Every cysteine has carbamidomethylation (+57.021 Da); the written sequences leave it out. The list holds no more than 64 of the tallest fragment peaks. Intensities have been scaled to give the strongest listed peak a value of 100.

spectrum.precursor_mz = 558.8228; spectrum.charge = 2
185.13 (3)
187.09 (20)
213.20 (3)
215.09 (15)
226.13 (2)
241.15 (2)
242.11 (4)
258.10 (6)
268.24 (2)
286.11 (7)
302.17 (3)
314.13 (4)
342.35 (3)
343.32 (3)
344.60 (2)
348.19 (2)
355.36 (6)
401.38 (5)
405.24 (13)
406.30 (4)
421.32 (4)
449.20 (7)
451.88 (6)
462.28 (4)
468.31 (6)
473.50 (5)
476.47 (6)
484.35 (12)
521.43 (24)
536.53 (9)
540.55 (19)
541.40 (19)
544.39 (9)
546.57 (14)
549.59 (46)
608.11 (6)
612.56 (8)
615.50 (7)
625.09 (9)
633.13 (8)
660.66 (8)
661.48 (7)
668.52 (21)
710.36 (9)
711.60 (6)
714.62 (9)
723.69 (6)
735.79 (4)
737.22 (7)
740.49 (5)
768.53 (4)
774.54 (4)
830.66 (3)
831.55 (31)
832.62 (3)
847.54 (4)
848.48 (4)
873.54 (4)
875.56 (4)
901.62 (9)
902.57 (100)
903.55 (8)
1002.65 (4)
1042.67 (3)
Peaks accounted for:
187.09: a2
215.09: b2
242.11: y2
258.10: a3
268.24: b3-H2O
286.11: b3
355.36: y3
421.32: a4
449.20: b4
484.35: y4
544.39: b5-H2O
549.59: precursor-H2O^2
615.50: b6-H2O
668.52: y6
831.55: y7
832.62: y7 isotope
875.56: b8
902.57: y8
903.55: y8 isotope
Best hit: TLAYLAELSK[Label:13C(6)15N(2)]
Certainty: almost certain
Formula: C45[13C]6H85N9[15N]2O16
Monoisotopic mass: 1115.6318 Da
Cleavages seen: 6 of 9
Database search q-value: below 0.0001
Order taken from the database: T1-L2, L5-A6, S9-K10

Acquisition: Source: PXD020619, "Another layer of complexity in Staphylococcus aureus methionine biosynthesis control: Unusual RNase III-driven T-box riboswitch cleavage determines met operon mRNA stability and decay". Organism of origin: Staphylococcus aureus subsp. aureus str. Newman. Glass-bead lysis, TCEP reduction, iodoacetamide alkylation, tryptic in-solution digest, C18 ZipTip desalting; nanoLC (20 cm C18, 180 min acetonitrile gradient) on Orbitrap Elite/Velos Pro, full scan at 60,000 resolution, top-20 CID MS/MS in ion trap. The sample: strain: Newman; material: cells; medium: chemically defined medium without methionine; treatment: methionine addition after methionine deprivation; dose: 10 mM methionine. The sample was digested using trypsin. Fragments were measured at unit resolution, so match them within 0.5 m/z.